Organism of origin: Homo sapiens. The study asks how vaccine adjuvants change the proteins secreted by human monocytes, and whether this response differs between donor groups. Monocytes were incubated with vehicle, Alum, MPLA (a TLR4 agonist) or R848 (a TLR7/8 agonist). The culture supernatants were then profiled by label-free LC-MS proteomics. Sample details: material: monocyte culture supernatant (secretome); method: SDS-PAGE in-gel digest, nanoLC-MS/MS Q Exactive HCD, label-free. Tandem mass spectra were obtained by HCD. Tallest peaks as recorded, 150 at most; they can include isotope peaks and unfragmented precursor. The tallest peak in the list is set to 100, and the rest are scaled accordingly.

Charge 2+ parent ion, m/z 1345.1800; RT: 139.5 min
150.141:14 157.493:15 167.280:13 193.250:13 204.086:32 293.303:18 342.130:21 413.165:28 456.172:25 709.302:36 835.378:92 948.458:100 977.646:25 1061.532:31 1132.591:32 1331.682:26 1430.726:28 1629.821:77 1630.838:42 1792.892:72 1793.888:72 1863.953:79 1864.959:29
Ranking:
1. SINPDEAVAYGAAVQAAILSGDKSENV	0.90
Modifications: none
Elemental formula: C115H185N31O43
Precursor mass error: +7.9 ppm
Explained intensity: 86%
Bond coverage: 9 of 26
Protein: Heat shock cognate 71 kDa protein (HSPA8, P11142)
Protein's organism: Homo sapiens
Precursor neutral mass: 2688.345 Da
Matched peaks: y9 (948.458), y8 (835.378), y19 (1863.953), y17 (1629.821), y18 isotope (1793.888), y18 (1792.892), y17 isotope (1630.838), b7-H2O (709.302), y11 (1132.591), y10 (1061.532), y19 isotope (1864.959), internal PDEA (413.165), y14 (1430.726), y13 (1331.682), internal NPDE (456.172), internal PDE (342.130)